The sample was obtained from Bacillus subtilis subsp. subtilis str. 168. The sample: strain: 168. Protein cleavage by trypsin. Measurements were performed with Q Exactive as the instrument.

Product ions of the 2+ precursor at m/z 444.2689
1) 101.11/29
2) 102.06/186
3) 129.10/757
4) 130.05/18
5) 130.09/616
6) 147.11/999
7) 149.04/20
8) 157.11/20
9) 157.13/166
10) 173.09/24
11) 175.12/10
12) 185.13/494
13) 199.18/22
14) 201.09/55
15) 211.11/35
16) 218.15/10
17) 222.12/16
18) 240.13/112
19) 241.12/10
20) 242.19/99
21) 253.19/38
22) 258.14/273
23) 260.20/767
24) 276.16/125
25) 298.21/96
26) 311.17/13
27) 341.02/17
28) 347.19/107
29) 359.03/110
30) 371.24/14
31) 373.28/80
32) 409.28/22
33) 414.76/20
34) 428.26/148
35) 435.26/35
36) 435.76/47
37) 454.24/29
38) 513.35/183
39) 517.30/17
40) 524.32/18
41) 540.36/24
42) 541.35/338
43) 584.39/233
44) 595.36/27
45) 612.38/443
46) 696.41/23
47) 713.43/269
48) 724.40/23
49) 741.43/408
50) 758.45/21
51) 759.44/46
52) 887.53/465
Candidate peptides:
* RTLGIAEK (99%)
Modified residues: none | Elemental formula: C38H70N12O12 | Monoisotopic mass: 886.5236 Da | Precursor error: -0.4 ppm | Intensity explained: 79% | Cleavages seen: 5 of 7 | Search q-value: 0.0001 | Taxon: Bacillus subtilis | Observed mass: 886.523 Da | Residues whose order the peaks leave open: R1-L3
Matched peaks: y1 = 147.11; y1-H2O = 129.10; y1-NH3 = 130.09; internal IA = 185.13; precursor = 887.53; b6 = 612.38; b7 = 741.43; b5 = 541.35; y2-H2O = 258.14; a7 = 713.43; a6 = 584.39; immonium E = 102.06; a5 = 513.35; internal IA-CO = 157.13; b4 = 428.26; y2 = 276.16; y3 = 347.19; internal AE = 201.09; precursor-NH3++ = 435.76; precursor-H2O++ = 435.26; immonium K = 101.11; b6-NH3 = 595.36; internal AE-CO = 173.09; b7-NH3 = 724.40; b5-NH3 = 524.32; y5 = 517.30; b3 = 371.24